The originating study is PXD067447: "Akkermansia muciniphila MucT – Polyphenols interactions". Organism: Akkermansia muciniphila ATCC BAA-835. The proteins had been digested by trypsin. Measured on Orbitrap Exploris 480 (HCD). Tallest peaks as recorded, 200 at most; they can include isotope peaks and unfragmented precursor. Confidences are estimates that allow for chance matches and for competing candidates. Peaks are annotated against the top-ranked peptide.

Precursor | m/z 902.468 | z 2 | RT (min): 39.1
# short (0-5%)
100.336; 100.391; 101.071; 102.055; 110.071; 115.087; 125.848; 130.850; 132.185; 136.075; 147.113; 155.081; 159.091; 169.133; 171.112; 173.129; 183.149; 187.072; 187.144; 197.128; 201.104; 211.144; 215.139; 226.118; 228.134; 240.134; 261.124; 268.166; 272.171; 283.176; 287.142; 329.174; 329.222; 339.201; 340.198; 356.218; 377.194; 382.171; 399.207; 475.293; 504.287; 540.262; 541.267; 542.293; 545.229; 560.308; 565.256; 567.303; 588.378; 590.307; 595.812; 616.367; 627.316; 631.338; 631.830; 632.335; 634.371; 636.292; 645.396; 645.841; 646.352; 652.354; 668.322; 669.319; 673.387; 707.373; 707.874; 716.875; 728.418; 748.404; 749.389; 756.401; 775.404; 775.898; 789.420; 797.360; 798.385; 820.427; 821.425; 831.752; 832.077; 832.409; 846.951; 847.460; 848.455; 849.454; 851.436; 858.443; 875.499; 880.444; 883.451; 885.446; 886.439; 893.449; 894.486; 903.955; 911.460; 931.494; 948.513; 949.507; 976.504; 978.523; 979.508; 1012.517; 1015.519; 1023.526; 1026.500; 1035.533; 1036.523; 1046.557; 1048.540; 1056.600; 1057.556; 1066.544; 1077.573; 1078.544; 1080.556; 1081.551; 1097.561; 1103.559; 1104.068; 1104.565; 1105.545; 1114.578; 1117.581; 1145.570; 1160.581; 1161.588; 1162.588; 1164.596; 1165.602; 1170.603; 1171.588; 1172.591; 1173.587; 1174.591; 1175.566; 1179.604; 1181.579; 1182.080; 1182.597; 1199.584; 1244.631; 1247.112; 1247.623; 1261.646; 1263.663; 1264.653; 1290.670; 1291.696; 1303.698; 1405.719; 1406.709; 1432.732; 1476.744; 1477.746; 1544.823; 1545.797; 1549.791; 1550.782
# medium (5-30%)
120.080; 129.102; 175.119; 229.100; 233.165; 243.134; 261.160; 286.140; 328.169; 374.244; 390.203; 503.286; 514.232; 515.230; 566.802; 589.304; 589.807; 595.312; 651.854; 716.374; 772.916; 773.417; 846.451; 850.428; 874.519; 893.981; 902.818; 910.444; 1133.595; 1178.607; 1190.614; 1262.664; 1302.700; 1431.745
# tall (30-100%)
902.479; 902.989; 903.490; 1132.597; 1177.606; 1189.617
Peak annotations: 175.12 -> y1, 540.26 -> y4, 668.32 -> y6, 797.36 -> y7, 910.44 -> y8, 1023.53 -> y9, 1080.56 -> y10, 1177.61 -> y11, 589.30 -> y11 2+, 1290.67 -> y12, 645.84 -> y12 2+, 1405.72 -> y13, 1476.74 -> y14, 229.10 -> b2, 328.17 -> b3, 399.21 -> b4, 514.23 -> b5, 627.32 -> b6, 1160.58 -> y11-NH3, 749.39 -> b15-H2O 2+, 201.10 -> a2, 893.45 -> precursor-H2O 2+, 268.17 -> int IPG, 286.14 -> int VAD, 356.22 -> int IIE, 102.06 -> immonium E, 110.07 -> immonium H, 287.14 -> int VAD iso1, 329.17 -> b3 iso1, 589.81 -> y11 2+ iso1, 590.31 -> y11 2+ iso2, 669.32 -> y6 iso1, 1081.55 -> y10 iso1, 1161.59 -> y11-NH3 iso1, 1162.59 -> y11-NH3 iso2, 1178.61 -> y11 iso1, 1179.60 -> y11 iso2, 1477.75 -> y14 iso1
Putative peptide: (+26)-CVVADIPGIIEGAHNNR
Certainty: 85%
Calculated mass: 1802.9098 Da
Explained intensity: 21%
Bond coverage: 12 of 16
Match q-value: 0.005
Protein match: GTPase Obg (obg, B2UQ30)
Residues: 225-241
Species: Akkermansia muciniphila